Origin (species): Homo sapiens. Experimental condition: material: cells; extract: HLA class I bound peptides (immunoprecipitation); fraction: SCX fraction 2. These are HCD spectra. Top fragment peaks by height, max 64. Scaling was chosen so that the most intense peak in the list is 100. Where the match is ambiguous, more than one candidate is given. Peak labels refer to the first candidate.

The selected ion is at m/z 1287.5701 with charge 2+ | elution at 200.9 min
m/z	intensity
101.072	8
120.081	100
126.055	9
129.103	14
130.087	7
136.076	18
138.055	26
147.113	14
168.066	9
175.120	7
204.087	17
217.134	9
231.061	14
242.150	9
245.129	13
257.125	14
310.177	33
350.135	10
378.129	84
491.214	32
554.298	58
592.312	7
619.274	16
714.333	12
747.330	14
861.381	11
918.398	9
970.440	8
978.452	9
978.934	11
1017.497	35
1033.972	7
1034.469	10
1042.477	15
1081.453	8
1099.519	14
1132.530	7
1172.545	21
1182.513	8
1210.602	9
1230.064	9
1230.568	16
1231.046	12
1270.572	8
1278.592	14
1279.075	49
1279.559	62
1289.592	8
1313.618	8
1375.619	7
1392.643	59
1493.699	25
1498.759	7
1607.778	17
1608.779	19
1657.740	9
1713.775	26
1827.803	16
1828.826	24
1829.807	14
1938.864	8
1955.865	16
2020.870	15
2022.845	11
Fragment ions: 147.113: y1 +K, 310.177: y2 +Y, 554.298: y4 +PF, 714.333: y5 +C[Carbamidomethyl], 1017.497: y7 +RF, 1132.530: y8 +D, 1392.643: y10 +PY, 1493.699: y11 +T, 1827.803: y14 +NGY, 1955.865: y15 +Q, 978.452: y15(2+), 1042.477: y16(2+) +Q, 1172.545: y18(2+) +FL, 1230.064: y19(2+) +D, 231.061: b2 +DD, 378.129: b3 +F, 491.214: b4 +L, 619.274: b5 +Q, 747.330: b6 +Q, 861.381: b7 +N, 918.398: b8 +G, 1081.453: b9 +Y, 1182.513: b10 +T, 1279.559: b11 +P, 1713.775: b14 +YDR, 2020.870: b16 +FC[Carbamidomethyl], 129.103: y1-H2O, 130.087: y1-NH3, 1375.619: y10-NH3, 1938.864: y15-NH3, 1033.972: y16-NH3(2+), 350.135: a3, 1278.592: parent-H2O(2+), 1279.075: parent-NH3(2+), 217.134: internal PF-CO, 242.150: internal LQ, 245.129: internal PF, 257.125: internal QQ, 101.072: immonium Q, 120.081: immonium F, 136.076: immonium Y, 1034.469: y16-NH3(2+) M+1, 1230.568: y19(2+) M+1
Interpretation: DDFLQQNGYTPYDRFC[Carbamidomethyl]PFYK
Match confidence: confident, 99%
Elemental formula: C119H160N28O35S | Theoretical neutral mass: 2573.1322 Da | Precursor error: -2.5 ppm | Bonds covered: 18 of 19 | Protein match: V-type proton ATPase catalytic subunit A (ATP6V1A, P38606) | Position in protein: 517-536 | Observed mass: 2573.126 Da | Order taken from the database: P17-F18